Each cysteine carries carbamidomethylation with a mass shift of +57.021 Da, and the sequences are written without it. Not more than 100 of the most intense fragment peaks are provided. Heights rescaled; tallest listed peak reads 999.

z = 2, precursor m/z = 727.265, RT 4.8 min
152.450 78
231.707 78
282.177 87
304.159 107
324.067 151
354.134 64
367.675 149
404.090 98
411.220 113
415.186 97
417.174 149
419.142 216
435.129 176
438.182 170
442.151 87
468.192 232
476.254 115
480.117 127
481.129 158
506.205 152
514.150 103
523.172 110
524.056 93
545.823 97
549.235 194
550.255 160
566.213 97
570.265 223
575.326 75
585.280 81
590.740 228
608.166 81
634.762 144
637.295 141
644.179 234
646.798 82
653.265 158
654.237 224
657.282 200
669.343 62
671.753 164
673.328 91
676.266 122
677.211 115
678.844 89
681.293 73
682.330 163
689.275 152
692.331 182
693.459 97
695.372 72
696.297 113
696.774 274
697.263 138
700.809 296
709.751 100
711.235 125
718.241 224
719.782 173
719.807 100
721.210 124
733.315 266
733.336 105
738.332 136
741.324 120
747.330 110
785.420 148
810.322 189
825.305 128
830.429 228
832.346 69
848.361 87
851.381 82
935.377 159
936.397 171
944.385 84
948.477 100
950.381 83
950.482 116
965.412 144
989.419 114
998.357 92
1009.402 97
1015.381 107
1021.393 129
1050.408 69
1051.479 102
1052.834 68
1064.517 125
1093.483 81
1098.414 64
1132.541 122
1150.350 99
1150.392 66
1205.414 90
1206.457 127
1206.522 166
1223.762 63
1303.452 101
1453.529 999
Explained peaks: {"304.159": "y2+", "570.265": "y4+", "733.336": "y5+", "848.361": "y6+", "935.377": "y7+", "468.192": "y7++", "1050.408": "y8+", "721.210": "b6+", "1150.392": "b9+", "415.186": "y3-H2O+", "1453.529": "prec+"}
Interpretation: NECDSDYHEER
Confidence: likely, 75%
Not ruled out: another sequence or form, unlikely, 25%
Precursor neutral mass: 1452.515 Da

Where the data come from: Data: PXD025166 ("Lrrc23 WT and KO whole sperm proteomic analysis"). Species: Mus musculus. The study asks how loss of LRRC23, a protein needed to stabilise the sperm axoneme, changes the sperm proteome. Whole sperm from Lrrc23 wild-type and knockout mice were compared by label-free proteomics, one run per genotype. Experimental condition: material: sperm; genotype: Lrrc23 knockout; extract: urea lysate, trypsin digest. Peptides were produced with trypsin as the protease. The mass spectrometer was timsTOF Pro.